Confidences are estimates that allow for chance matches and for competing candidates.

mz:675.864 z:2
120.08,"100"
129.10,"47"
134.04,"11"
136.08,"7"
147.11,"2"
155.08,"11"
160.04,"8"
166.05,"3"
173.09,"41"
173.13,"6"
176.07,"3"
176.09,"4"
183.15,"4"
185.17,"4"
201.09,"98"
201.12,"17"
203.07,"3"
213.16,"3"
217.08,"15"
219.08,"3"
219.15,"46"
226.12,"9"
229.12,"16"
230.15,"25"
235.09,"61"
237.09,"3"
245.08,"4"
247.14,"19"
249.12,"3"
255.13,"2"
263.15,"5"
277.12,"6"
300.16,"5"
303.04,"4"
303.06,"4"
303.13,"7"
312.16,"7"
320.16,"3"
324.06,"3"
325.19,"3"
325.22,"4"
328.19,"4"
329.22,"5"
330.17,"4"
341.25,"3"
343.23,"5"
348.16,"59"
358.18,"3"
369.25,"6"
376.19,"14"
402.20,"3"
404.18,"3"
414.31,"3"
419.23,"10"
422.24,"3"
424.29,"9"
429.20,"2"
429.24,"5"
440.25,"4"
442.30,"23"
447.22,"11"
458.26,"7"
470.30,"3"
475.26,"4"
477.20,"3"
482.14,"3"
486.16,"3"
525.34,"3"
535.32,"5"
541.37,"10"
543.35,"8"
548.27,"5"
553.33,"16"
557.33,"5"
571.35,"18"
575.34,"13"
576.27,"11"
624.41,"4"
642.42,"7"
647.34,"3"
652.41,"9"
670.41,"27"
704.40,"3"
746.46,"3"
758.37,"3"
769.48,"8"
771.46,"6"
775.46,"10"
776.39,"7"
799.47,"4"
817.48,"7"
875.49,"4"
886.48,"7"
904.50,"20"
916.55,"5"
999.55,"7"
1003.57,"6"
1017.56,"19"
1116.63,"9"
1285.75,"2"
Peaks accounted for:
120.08: imm F
134.04: y1
173.09: a2
173.13: VT-CO internal
185.17: LV-CO internal
201.09: b2
201.12: VT internal
213.16: LV internal
217.08: y2-H2O
219.15: FV-CO internal
229.12: VE internal
230.15: TK internal
235.09: y2
247.14: FV internal
249.12: EF-CO internal
277.12: EF internal
312.16: EVT-H2O internal
320.16: a3
325.22: TKL-H2O internal
328.19: VEV internal
329.22: VTK internal
330.17: EVT internal
341.25: KLV internal
343.23: TKL internal
348.16: b3
358.18: EFV-H2O internal
376.19: EFV internal
419.23: a4
429.24: y4-H2O
442.30: VTKL internal
447.22: b4
458.26: EVTK internal
475.26: FVEV internal
548.27: a5
557.33: y5-H2O
575.34: y5
576.27: b5
758.37: b7-H2O
775.46: y7
776.39: b7
904.50: y8
999.55: b9-H2O
1003.57: y9
1017.56: b9
1116.63: b10
Ranking:
1) AEFVEVTKLVTD (almost certain)
Mods: none
Elemental formula: C61H99N13O21
Calculated mass: 1349.7078 Da
Explained intensity: 69%
Bonds covered: 8 of 11
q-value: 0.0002
Species: Bos taurus
Measured neutral mass: 1349.713 Da
Order not shown by the fragments: A1-E2, V6-T7, K8-L9

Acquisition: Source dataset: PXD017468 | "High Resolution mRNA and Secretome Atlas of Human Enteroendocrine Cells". Sample from Homo sapiens. The sample: material: organoid conditioned medium; treatment: forskolin; dose: 10 µM; time: 24 h secretion after 5 days differentiation; extract: 10 kDa filtrate, endogenous peptides. The digestion used trypsin. Note that the data were acquired on Q Exactive HF with HCD fragmentation.